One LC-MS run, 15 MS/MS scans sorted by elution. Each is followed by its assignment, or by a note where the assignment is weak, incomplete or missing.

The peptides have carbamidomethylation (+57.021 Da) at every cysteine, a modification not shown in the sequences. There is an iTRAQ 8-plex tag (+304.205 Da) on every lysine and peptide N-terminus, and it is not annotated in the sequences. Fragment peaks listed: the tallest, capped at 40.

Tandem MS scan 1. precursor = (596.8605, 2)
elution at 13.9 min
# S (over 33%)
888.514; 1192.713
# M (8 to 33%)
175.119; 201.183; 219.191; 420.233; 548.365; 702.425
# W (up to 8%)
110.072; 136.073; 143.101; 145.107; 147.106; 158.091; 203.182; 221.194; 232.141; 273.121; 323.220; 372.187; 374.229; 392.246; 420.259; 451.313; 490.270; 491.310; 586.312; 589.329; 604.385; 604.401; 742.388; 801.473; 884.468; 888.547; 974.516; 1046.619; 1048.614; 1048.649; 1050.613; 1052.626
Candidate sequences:
  SVLVTVDR | 0.99
Ions assigned:
ion	m/z
y(1)-17	158.091
y(1)	175.119
y(2)-17	273.121
y(3)-17	372.187
b(1)	392.246
y(4)	490.270
b(2)	491.310
y(5)	589.329
b(3)	604.401
y(6)	702.425
y(7)	801.473
prec	1192.713

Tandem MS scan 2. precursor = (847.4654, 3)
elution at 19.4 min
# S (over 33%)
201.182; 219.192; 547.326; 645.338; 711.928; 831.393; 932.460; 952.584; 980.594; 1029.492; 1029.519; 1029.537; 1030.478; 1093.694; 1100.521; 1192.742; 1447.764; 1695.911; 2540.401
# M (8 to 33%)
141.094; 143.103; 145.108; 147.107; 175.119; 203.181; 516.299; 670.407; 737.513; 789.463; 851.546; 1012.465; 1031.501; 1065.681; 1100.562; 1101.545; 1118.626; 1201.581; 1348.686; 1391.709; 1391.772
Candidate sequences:
  KNEIVFTAPTGEEINNR | 0.99
Ions assigned:
ion	m/z
y(1)	175.119
y(5)	645.338
b(6)(2+)	670.407
b(7)-18(2+)	711.928
b(1)	737.513
y(7)	831.393
b(2)	851.546
y(8)	932.460
b(3)	980.594
y(9)-17	1012.465
y(9)	1029.492
a(4)	1065.681
b(4)	1093.694
y(10)	1100.521
b(5)	1192.742
y(11)	1201.581

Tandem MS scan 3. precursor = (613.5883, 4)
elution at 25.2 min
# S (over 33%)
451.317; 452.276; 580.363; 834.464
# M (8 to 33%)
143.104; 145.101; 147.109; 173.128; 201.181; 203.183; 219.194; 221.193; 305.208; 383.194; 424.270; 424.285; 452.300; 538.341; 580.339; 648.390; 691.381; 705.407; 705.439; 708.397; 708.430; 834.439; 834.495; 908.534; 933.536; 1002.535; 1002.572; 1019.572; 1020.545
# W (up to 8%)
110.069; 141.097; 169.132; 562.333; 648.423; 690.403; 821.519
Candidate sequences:
  ATIDPADVHSGDFLAVSK | 0.60
Ions assigned:
ion	m/z
imm(H)	110.069
y(1)	451.317
y(2)	538.341
b(4)	705.407

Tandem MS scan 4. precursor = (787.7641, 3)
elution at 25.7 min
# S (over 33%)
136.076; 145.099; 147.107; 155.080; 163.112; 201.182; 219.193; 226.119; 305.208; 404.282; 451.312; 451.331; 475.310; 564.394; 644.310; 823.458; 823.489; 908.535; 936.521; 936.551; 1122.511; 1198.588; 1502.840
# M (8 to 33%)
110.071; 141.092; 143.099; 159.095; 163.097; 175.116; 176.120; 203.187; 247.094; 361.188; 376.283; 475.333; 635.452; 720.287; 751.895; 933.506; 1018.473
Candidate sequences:
  VAYQGLPGAYSEDAALK | 0.90
Ions assigned:
ion	m/z
imm(Y)	136.076
internal PGA	226.119
a(1)	376.283
b(1)	404.282
y(1)	451.312
b(2)	475.310
y(2)	564.394
y(3)	635.452
b(5)	823.458
y(6)-17	933.506
b(6)	936.551

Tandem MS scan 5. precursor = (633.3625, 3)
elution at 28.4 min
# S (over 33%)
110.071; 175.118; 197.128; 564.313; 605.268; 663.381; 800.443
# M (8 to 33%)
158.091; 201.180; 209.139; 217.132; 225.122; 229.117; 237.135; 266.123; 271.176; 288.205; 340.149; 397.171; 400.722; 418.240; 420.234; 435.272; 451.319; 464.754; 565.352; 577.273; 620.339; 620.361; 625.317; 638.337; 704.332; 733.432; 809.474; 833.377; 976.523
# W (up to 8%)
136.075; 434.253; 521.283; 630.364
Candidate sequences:
  DTVLEGGIPFNK | 0.90
Ions assigned:
ion	m/z
b(1)	420.234
y(1)	451.319
b(2)	521.283
y(2)	565.352
b(3)	620.361
b(4)	733.432
y(4)	809.474
b(7)	976.523

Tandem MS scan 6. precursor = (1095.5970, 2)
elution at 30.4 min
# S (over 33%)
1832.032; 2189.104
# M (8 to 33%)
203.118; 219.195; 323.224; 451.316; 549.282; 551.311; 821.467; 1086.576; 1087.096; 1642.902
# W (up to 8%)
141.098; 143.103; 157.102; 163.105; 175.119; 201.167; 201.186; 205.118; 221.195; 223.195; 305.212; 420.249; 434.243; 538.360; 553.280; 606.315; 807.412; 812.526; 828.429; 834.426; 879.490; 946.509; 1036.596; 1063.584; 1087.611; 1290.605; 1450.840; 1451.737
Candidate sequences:
  EDGNILLFRPEENALR | 0.90
Ions assigned:
ion	m/z
y(1)	175.119
whole tag	305.212
b(2)	549.282
b(3)	606.315
y(14)(2+)	821.467
y(7)	828.429
b(6)	946.509
prec-18(2+)	1086.576
prec-17(2+)	1087.096

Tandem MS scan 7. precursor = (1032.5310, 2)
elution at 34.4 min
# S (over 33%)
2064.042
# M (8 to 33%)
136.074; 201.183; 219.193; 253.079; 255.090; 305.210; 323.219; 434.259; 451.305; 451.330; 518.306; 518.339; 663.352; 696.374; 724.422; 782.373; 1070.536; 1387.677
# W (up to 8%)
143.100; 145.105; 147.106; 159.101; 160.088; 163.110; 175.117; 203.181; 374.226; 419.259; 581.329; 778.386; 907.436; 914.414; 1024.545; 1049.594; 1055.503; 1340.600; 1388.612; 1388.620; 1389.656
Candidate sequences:
  EFDSMTPLDSWK | 0.90
Ions assigned:
ion	m/z
b(1)	434.259
b(2)	581.329
y(3)	724.422
b(5)	914.414
y(6)	1049.594

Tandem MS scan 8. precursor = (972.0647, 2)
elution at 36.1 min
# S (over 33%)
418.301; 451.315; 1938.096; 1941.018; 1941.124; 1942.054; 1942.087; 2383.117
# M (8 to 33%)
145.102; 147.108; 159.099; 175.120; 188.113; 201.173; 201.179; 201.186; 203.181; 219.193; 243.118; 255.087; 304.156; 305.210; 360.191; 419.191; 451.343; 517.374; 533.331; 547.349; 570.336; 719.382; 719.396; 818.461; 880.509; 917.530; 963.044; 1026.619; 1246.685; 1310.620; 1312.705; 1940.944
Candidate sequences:
  IEGDVVTLDFVK | 0.99
Ions assigned:
ion	m/z
b(1)	418.301
y(1)	451.315
b(2)	547.349
b(4)	719.382
b(5)	818.461
b(6)	917.530
y(6)	1026.619
b(9)	1246.685

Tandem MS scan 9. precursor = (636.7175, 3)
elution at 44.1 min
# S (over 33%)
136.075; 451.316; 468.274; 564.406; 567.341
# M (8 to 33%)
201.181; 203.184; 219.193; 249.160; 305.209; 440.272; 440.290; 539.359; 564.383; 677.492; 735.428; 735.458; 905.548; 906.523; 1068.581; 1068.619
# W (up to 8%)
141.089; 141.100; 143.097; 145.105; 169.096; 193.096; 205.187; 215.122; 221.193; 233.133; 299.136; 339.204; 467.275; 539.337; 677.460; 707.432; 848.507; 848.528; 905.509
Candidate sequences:
  YVPAIGYYILK | 0.99
Ions assigned:
ion	m/z
imm(Y)	136.075
internal PAIG	339.204
a(1)	440.290
y(1)	451.316
b(1)	468.274
a(2)	539.359
y(2)	564.406
b(2)	567.341
y(3)	677.492
b(4)	735.428
b(5)	848.528
b(6)	905.548
b(7)	1068.619

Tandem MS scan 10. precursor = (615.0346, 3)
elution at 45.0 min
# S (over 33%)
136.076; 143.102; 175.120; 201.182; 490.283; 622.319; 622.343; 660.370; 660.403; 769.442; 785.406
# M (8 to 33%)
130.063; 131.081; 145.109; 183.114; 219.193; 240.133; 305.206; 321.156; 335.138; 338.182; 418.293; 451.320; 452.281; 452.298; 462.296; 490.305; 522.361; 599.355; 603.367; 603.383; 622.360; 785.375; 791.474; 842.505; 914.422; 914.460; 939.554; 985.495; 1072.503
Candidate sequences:
  FFLGIGIPGDAK | 0.90
Ions assigned:
ion	m/z
y(1)	451.320
b(1)	452.281
y(2)	522.361
b(2)	599.355
b(4)	769.442
b(6)	939.554

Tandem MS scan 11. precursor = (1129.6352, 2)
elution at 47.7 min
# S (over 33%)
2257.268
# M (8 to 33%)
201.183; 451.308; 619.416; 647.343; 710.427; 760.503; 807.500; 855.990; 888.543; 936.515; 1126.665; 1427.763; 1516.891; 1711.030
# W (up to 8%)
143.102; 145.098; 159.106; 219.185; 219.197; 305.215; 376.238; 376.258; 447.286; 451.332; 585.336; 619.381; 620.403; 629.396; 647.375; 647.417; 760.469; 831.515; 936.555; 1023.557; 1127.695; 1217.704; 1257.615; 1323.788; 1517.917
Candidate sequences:
  AASILAGLSFSPEMQK | 0.90
Ions assigned:
ion	m/z
whole tag	305.215
b(2)	447.286
b(4)-18	629.396
y(3)	710.427
b(6)	831.515
b(7)	888.543
y(5)	936.515
y(6)	1023.557
b(10)-18	1217.704
y(10)	1427.763

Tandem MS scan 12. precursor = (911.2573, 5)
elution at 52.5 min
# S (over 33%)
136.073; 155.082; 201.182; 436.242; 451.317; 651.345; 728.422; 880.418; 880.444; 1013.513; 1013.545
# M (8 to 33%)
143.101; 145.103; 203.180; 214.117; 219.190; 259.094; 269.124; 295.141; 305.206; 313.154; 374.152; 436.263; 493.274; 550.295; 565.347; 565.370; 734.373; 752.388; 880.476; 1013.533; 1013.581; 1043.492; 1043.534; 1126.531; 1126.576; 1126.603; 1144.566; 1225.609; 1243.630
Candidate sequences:
  MGGTTQYTVNNQMVNATLMNIADNPTNVQLPGMYNK | 0.90
Ions assigned:
ion	m/z
imm(Y)	136.073
internal PG	155.082
internal VN	214.117
internal NQM	374.152
y(1)	451.317
b(2)	493.274
b(3)	550.295
y(2)	565.370
b(4)	651.345
y(3)	728.422
b(5)-18	734.373
b(5)	752.388
b(6)	880.444
y(6)	1013.545
b(8)-18	1126.531
y(7)	1126.603
b(8)	1144.566
b(9)-18	1225.609
b(9)	1243.630

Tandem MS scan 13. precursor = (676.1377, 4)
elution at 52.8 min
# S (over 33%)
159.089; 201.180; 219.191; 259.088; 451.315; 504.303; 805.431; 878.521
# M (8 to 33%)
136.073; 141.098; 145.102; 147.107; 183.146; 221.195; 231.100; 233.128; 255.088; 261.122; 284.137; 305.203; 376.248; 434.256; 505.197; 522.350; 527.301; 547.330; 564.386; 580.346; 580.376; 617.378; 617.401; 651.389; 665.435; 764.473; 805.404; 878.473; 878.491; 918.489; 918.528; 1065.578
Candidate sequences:
  AAGLFNPIASSVQVTEFTIK | 0.90
Ions assigned:
ion	m/z
b(1)	376.248
y(1)	451.315
b(3)	504.303
b(4)	617.401
y(3)	665.435
b(5)	764.473
b(6)	878.491

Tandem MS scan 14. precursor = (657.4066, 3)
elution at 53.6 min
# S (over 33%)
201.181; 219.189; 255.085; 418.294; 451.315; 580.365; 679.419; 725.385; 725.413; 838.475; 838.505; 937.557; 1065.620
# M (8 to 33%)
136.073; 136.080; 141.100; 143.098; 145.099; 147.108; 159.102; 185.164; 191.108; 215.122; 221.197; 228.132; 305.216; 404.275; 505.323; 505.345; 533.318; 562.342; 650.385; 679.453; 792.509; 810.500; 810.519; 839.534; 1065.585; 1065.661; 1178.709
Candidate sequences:
  ISYGLVQLLVEK | 0.99
Ions assigned:
ion	m/z
imm(Y)	136.073
internal VQ	228.132
b(1)	418.294
y(1)	451.315
b(2)	505.323
y(2)-18	562.342
y(2)	580.365
b(3)-18	650.385
y(3)	679.419
b(4)	725.413
y(4)	792.509
a(5)	810.500
b(5)	838.505
b(6)	937.557
b(7)	1065.620
b(8)	1178.709

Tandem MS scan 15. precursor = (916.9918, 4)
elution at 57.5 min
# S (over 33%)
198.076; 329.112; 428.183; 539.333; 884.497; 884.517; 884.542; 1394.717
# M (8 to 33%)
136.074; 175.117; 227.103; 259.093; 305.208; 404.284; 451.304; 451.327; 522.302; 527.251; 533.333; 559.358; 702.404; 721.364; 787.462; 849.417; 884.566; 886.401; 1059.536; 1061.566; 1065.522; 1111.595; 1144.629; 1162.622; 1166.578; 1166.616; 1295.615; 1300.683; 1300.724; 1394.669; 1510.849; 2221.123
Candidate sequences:
  VEFSYELQILNLSHNEIYGNIPEVLTAVR | 0.90
Ions assigned:
ion	m/z
imm(Y)	136.074
y(1)	175.117
b(1)	404.284
b(2)	533.333
y(5)	559.358
y(7)	787.462
y(8)	884.517
b(6)	1059.536
y(19)-17(2+)	1061.566
b(8)	1300.683
b(16)	2221.123

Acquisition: Organism of origin: Arachis hypogaea. Conditions of this sample: run type: fraction series; material: shell; extract: high-pH reversed-phase peptide fraction; itraq channels: mixed treatment conditions. Protein cleavage by trypsin. Measurements were performed with TripleTOF 5600 as the instrument.